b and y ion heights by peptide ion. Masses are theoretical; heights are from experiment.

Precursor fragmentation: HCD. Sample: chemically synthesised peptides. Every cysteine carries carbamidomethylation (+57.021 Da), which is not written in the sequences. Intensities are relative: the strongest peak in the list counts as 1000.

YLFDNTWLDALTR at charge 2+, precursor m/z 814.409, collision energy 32
874.478 , 1000 (y7)
1351.664 , 980 (y11)
277.155 , 880 (b2)
688.399 , 860 (y6)
1204.596 , 740 (y10)
460.288 , 720 (y4)
575.315 , 610 (y5)
1089.569 , 530 (y9)
975.526 , 490 (y8)
1352.652 , 270 (b11)
276.167 , 180 (y2)
175.119 , 150 (y1)
389.251 , 140 (y3)
539.250 , 80 (b4)
1464.748 , 50 (y12)
424.223 , 40 (b3)
754.341 , 30 (b6)
653.293 , 20 (b5)
676.336 , 20 (y11++)

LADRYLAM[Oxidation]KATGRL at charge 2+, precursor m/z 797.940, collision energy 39
456.257 , 1000 (b4)
741.398 , 727 (y13++)
517.309 , 545 (y5)
645.404 , 545 (y6)
803.441 , 545 (b7)
185.128 , 455 (b2)
345.224 , 455 (y3)
446.272 , 364 (y4)
732.404 , 364 (b6)
300.155 , 182 (b3)
619.320 , 182 (b5)
648.366 , 182 (y11++)

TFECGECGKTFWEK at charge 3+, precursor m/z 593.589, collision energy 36
249.123 , 1000 (b2)
147.113 , 684 (y1)
701.300 , 631 (y11++)
462.235 , 526 (y3)
276.155 , 474 (y2)
895.467 , 474 (y7)
710.351 , 421 (y5)
1055.498 , 421 (y8)
621.285 , 368 (y10++)
609.303 , 316 (y4)
1241.562 , 316 (y10)
528.253 , 263 (y8++)
765.821 , 158 (y12++)
838.446 , 158 (y6)

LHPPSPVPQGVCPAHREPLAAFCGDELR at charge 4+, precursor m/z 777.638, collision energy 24
953.134 , 1000 (y26+++)
251.150 , 609 (b2)
794.048 , 159 (y21+++)
919.952 , 145 (y16++)
728.409 , 116 (b7)
920.783 , 72 (y25+++)
999.967 , 72 (y17++)
1190.568 , 58 (y21++)
589.294 , 43 (y5)
749.325 , 43 (y6)
288.203 , 29 (y2)
448.700 , 29 (y7++)
555.309 , 29 (b11++)
635.324 , 29 (b12++)
666.981 , 29 (y17+++)
896.393 , 29 (y7)
1078.012 , 29 (y19++)
315.174 , 14 (b6++)
348.203 , 14 (b3)
375.166 , 14 (y6++)
417.246 , 14 (y3)
505.775 , 14 (b10++)
613.637 , 14 (y16+++)
714.374 , 14 (b20+++)
738.053 , 14 (b21+++)
967.430 , 14 (y8)
1010.542 , 14 (b10)

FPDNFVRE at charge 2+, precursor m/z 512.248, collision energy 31
438.714 , 1000 (y7++)
779.368 , 930 (y6)
664.341 , 490 (y5)
876.436 , 460 (b7)
550.298 , 150 (y4)
403.230 , 120 (y3)
304.162 , 70 (y2)
245.128 , 50 (b2)
474.198 , 40 (b4)
360.155 , 30 (b3)
148.060 , 10 (y1)

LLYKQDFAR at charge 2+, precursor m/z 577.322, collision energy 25
464.238 , 1000 (y7++)
927.468 , 650 (y7)
636.310 , 470 (y5)
764.405 , 350 (y6)
227.175 , 330 (b2)
520.780 , 290 (y8++)
393.224 , 190 (y3)
175.119 , 120 (y1)
761.419 , 120 (b6)
508.251 , 110 (y4)
382.706 , 100 (y6++)
390.239 , 90 (b3)
518.334 , 20 (b4)
646.392 , 20 (b5)
979.525 , 20 (b8)
1040.552 , 20 (y8)
246.156 , 10 (y2)

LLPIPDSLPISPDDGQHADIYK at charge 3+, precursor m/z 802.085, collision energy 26
984.471 , 1000 (y18++)
778.373 , 470 (y14++)
227.175 , 180 (b2)
324.228 , 180 (b3)
1555.739 , 140 (y14)
1089.539 , 130 (y20++)
1258.570 , 110 (y11)
673.305 , 90 (y12++)
629.789 , 80 (y11++)
878.431 , 70 (y16++)
1345.602 , 70 (y12)
931.463 , 50 (y8)
310.176 , 40 (y2)
437.312 , 40 (b4)
746.383 , 40 (y6)
834.915 , 40 (y15++)
147.113 , 30 (y1)
523.749 , 30 (y9++)
935.945 , 30 (y17++)
466.235 , 20 (y8++)
609.324 , 20 (y5)
849.508 , 20 (b8)
1041.013 , 20 (y19++)
1046.490 , 20 (y9)
538.287 , 10 (y4)
729.847 , 10 (y13++)

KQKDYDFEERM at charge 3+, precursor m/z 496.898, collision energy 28
564.245 , 1000 (y4)
711.313 , 875 (y5)
389.690 , 625 (b6++)
435.202 , 625 (y3)
826.340 , 292 (y6)
356.160 , 250 (y5++)
680.796 , 250 (y10++)
463.224 , 167 (b7++)
616.766 , 167 (y9++)
778.373 , 125 (b6)
306.159 , 83 (y2)
332.177 , 83 (b5++)
500.283 , 83 (b4)
250.645 , 42 (b4++)
527.746 , 42 (b8++)
663.346 , 42 (b5)
989.403 , 42 (y7)
1104.430 , 42 (y8)

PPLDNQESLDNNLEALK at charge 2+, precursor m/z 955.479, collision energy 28
331.234 , 1000 (y3)
423.224 , 1000 (b4)
906.952 , 1000 (y16++)
147.113 , 667 (y1)
260.197 , 667 (y2)
460.277 , 667 (y4)
794.368 , 667 (b7)
801.446 , 667 (y7)
1109.511 , 667 (b10)
994.484 , 333 (b9)
1116.589 , 333 (y10)